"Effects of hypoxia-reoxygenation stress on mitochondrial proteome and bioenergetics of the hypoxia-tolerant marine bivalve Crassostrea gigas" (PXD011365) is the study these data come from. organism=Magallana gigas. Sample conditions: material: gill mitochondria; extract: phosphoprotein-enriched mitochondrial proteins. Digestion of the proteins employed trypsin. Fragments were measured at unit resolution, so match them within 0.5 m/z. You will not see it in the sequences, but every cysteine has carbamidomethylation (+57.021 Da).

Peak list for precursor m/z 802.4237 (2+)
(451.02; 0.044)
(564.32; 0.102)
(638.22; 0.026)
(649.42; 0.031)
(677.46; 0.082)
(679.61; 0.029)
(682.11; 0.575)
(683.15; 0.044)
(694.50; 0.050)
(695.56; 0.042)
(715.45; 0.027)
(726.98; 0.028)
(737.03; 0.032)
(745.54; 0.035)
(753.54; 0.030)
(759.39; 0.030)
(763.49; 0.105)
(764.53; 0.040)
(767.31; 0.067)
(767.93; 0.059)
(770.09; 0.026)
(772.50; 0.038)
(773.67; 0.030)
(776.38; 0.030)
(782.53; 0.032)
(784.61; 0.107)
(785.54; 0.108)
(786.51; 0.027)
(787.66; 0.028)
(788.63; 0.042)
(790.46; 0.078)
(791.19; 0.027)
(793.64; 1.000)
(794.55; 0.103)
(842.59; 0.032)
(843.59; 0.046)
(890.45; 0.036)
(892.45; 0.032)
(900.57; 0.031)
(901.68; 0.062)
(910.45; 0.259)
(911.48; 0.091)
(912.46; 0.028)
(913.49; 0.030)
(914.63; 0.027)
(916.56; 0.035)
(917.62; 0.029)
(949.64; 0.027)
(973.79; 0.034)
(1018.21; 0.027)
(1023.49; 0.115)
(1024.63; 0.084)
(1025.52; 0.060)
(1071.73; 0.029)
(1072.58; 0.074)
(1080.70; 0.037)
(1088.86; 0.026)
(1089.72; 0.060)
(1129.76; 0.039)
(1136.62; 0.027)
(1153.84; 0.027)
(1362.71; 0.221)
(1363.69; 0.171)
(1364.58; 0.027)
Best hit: QLPELLFNMEELK
ID confidence: confident
Competing matches: none
Mods: none
Chemical formula: C73H118N16O22S
Theoretical neutral mass: 1602.8327 Da
Error: +0.1 ppm
Matched intensity: 60%
Assigned peaks:
  564.32 b5-NH3
  649.42 y5
  677.46 b6-NH3
  682.11 y11^2+
  694.50 b6
  763.49 y6
  764.53 y6 M+1
  793.64 prec-H2O^2+
  892.45 y7-H2O
  910.45 y7
  911.48 y7 M+1
  1023.49 y8
  1024.63 y8 M+1
  1136.62 y9
  1362.71 y11
  1363.69 y11 M+1